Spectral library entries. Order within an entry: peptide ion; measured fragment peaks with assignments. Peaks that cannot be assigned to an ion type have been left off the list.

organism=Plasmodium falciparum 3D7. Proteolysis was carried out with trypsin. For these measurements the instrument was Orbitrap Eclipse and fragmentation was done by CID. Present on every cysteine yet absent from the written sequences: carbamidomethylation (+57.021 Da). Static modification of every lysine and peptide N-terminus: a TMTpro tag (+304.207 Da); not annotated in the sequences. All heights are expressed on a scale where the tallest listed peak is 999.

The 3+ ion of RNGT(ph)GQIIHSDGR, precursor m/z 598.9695
(214.1298 18) "y2-H2O"
(215.1138 25) "y2-NH3"
(232.1403 443) "y2"
(340.1253 19) "int. HSD"
(358.2124 205) "b4-H3PO4 2+"
(386.7231 22) "b5-H3PO4 2+"
(407.2012 23) "b4 2+"
(416.1887 17) "y4-H2O"
(434.1995 45) "y4"
(450.7525 43) "b6-H3PO4 2+"
(491.7568 27) "y9 2+"
(499.7408 75) "b6 2+"
(507.2943 79) "b7-H3PO4 2+"
(553.2479 37) "y5-H2O"
(556.2835 78) "b7 2+"
(571.2587 80) "y5"
(612.8251 38) "b8 2+"
(632.3669 48) "b9-H3PO4 2+"
(666.3318 29) "y6-H2O"
(675.8805 16) "b10-H3PO4 2+"
(681.3544 37) "b9 2+"
(684.3425 96) "y6"
(715.4171 36) "b4-H3PO4"
(733.3954 999) "b11-H3PO4 2+"
(761.8999 31) "b12-H3PO4 2+"
(762.3982 36) "b12-H3PO4 2+ isotope"
(773.3784 62) "b11-H2O 2+"
(773.8757 75) "b11-NH3 2+"
(779.4213 45) "y7-H2O"
(782.3839 499) "b11 2+"
(797.4271 57) "y7"
(925.4826 14) "y8"
(982.5056 130) "y9"
(1126.6656 17) "b8-H3PO4"
Confidence: near certain, 99%

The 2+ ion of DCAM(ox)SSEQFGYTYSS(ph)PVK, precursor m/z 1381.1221
(420.2415 180) "b1"
(451.3201 584) "y1"
(550.3881 54) "y2"
(580.2733 53) "b2"
(647.4416 999) "y3"
(651.3100 134) "b3"
(716.4635 158) "y4-H3PO4"
(734.3467 78) "b4-CH4SO"
(796.4288 54) "y4-H2O"
(798.3451 125) "b4"
(803.4960 200) "y5-H3PO4"
(814.4393 48) "y4"
(885.3782 85) "b5"
(901.4705 117) "y5"
(966.5583 60) "y6-H3PO4"
(972.4089 66) "b6"
(1037.4526 97) "b7-CH4SO"
(1064.5352 123) "y6"
(1067.6078 132) "y7-H3PO4"
(1101.4519 288) "b7"
(1165.5807 178) "y7"
(1229.5120 436) "b8"
(1287.6899 75) "y9-H3PO4"
(1288.6936 99) "y9-H3PO4 isotope"
(1312.5809 207) "b9-CH4SO"
(1348.5844 61) "a9"
(1349.1218 83) "precursor-CH4SO 2+"
(1358.5693 58) "b9-H2O"
(1376.5781 89) "b9"
(1433.6030 105) "b10"
(1434.6007 137) "b10 isotope"
(1596.6631 362) "b11"
(1597.6648 595) "b11 isotope"
(1633.7026 56) "b12-CH4SO"
(1643.7695 117) "y11-NH3"
(1644.7690 149) "y11-NH3 isotope"
(1679.6945 57) "b12-H2O"
(1680.7029 100) "b12-H2O isotope"
(1697.7119 165) "b12"
(1698.7159 303) "b12 isotope"
(1796.7726 93) "b13-CH4SO"
(1842.7628 172) "b13-H2O"
(1860.7754 346) "b13"
(1930.7942 106) "b14-NH3"
(1947.8182 46) "b14"
Confidence: near certain, 99%